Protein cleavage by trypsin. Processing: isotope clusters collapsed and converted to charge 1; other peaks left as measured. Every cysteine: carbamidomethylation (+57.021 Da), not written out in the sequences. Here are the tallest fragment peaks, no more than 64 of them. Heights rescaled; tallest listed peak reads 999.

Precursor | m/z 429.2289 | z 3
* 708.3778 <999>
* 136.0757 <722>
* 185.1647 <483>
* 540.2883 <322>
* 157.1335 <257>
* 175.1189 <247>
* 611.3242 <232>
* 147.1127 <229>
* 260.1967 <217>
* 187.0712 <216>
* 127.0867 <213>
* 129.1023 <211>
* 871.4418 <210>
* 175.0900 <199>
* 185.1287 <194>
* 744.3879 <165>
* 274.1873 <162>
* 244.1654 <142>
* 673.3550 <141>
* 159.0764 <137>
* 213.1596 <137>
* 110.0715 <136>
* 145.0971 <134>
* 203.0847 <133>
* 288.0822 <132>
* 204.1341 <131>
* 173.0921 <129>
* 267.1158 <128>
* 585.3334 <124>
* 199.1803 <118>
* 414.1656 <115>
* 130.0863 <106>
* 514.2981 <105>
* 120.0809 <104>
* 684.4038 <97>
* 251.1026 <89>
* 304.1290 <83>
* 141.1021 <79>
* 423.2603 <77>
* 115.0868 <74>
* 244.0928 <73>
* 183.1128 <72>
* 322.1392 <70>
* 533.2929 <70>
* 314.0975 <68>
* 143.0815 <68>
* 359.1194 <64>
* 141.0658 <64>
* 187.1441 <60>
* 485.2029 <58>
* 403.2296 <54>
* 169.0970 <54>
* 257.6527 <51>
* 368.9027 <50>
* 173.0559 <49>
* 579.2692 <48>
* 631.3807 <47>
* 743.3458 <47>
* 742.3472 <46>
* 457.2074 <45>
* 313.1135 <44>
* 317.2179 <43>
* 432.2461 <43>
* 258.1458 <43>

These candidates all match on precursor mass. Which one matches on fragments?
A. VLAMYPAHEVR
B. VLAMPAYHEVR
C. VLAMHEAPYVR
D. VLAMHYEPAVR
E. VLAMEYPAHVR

Option A. Matched fragment ions of the b and y series: 8 for A, 6 for B, 4 for C, 4 for D and 4 for E.

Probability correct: 0.99
Ions assigned:
ion	m/z
y6	708.3778
Y immonium	136.0757
a2	185.1647
y4	540.2883
int LA-CO	157.1335
y1	175.1189
y5	611.3242
y7	871.4418
int AM-CO	175.0900
int LA	185.1287
y2	274.1873
b2	213.1596
H immonium	110.0715
int AM	203.0847
int PA-CO	141.1021
y3	403.2296
int PA	169.0970